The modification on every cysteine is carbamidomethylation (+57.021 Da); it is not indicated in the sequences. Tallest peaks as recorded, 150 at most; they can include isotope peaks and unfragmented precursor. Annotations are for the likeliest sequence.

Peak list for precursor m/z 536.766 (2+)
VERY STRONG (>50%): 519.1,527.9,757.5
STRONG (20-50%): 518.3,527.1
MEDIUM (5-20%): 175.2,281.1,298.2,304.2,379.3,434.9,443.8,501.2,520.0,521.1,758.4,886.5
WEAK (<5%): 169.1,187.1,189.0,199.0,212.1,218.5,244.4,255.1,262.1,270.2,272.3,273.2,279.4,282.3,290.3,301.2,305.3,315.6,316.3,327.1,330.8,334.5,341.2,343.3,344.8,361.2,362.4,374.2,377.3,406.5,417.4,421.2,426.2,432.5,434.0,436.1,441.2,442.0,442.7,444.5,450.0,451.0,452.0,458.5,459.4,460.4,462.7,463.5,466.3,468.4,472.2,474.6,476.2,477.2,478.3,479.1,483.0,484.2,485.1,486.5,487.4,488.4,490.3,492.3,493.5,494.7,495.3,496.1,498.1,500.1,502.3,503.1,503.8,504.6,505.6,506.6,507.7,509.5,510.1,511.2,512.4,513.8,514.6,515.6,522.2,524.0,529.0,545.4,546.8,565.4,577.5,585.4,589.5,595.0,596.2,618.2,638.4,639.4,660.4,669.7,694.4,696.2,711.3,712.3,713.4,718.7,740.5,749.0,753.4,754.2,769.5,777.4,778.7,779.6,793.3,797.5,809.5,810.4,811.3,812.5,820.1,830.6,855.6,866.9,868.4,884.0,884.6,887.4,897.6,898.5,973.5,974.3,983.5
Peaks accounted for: {"169.1": "b2-H2O", "175.2": "y1", "187.1": "b2", "298.2": "b3-H2O", "304.2": "y2", "316.3": "b3", "379.3": "y6(2+)", "417.4": "y3", "434.9": "y7-H2O(2+)", "443.8": "y7(2+)", "527.9": "precursor-H2O(2+)", "660.4": "y5", "740.5": "y6-NH3", "757.5": "y6", "758.4": "y6 iso1", "886.5": "y7", "887.4": "y7 iso1", "898.5": "b8", "973.5": "y8", "974.3": "y8 iso1"}
Assignment: VSEPDQIER [confident, 99%]
Mods: none
Calculated monoisotopic mass: 1071.5197 Da
Intensity explained: 42%
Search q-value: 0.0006

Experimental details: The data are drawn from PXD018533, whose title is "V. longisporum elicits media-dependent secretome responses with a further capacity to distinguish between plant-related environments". The sample was sourced from Verticillium longisporum. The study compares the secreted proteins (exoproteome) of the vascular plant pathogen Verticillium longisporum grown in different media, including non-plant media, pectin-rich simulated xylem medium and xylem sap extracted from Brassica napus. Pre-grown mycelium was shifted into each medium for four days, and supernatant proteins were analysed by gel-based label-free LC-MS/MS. Proteins were subjected to digestion with trypsin. Recorded with CID fragmentation (instrument: LTQ Orbitrap Velos). Fragment masses are of low resolution, good to about 0.5 m/z.